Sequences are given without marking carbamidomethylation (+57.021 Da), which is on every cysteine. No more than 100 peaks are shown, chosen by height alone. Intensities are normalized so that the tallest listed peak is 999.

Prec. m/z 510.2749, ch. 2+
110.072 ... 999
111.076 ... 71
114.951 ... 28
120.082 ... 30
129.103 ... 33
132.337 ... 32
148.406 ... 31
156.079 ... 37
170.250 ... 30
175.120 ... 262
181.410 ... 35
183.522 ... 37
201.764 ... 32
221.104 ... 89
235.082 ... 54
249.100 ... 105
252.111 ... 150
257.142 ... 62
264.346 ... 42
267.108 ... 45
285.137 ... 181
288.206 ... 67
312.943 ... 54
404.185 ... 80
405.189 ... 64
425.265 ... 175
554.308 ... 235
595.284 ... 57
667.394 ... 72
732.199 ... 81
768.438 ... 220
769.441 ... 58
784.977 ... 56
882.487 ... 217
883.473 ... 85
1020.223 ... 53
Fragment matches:
* 175.120 = y(1) +R
* 288.206 = y(2) +L
* 425.265 = y(3) +H
* 554.308 = y(4) +E
* 667.394 = y(5) +L
* 768.438 = y(6) +T
* 882.487 = y(7) +N
* 252.111 = b(2) +HN
* 595.284 = b(5) +TLE
* 235.082 = b(2)-NH3
* 249.100 = int(EH-H2O)
* 267.108 = int(EH)
* 110.072 = imm(H)
* 111.076 = imm(H) M+1
* 769.441 = y(6) M+1
Ranked matches: {"HNTLEHLR": "confident, 99%"}
Mods: none; Molecular formula: C43H70N16O13; Calculated monoisotopic mass: 1018.5308 Da; Mass error: +4.3 ppm; Intensity explained: 70%; Bond coverage: 7 of 7; Species: Homo sapiens

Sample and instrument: Material from Homo sapiens was analysed. The peptide ions were fragmented by HCD.